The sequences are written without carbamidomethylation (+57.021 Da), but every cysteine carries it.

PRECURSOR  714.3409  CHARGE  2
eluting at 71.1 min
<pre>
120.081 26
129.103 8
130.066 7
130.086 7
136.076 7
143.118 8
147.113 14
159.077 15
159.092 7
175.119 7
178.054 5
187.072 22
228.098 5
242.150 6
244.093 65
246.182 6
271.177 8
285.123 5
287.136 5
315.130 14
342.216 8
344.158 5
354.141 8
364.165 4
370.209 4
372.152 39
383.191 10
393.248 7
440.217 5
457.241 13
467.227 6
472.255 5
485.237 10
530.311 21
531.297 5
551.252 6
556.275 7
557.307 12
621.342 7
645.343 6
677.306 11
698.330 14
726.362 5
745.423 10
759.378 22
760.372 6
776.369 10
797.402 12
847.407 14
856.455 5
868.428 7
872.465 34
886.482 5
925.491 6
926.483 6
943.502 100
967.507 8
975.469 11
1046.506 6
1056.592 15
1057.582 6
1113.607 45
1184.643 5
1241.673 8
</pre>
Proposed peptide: FSFAQAVACAEAR
Posterior probability: 0.90
Other possibilities: nothing close
Formula: C62H94N18O19S
Calculated mass: 1426.6663 Da
Mass error: +0.6 ppm
Share of listed intensity explained: 11%
Cleavages seen: 6 of 12
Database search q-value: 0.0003
Observed mass: 1426.667 Da
Stretches of unproven order: F1-F3, A8-A12
Identified fragments: 120.081 immonium F, 175.119 y1, 364.165 b3-H2O, 677.306 y6, 776.369 y7, 847.407 y8, 975.469 y9, 1046.506 y10

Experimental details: Biological source: Danio rerio. GI tract homogenized in 1% SDS with sonication; proteins run ~2 cm into 12% SDS-PAGE, in-gel reduction, alkylation and trypsin digestion; peptides extracted with formic acid/acetonitrile; label-free LC-MS/MS on Q Exactive HF. Recorded for this sample: material: gastrointestinal tract. Peptides were produced with trypsin as the protease. Note that the data were acquired on Q Exactive HF with HCD fragmentation.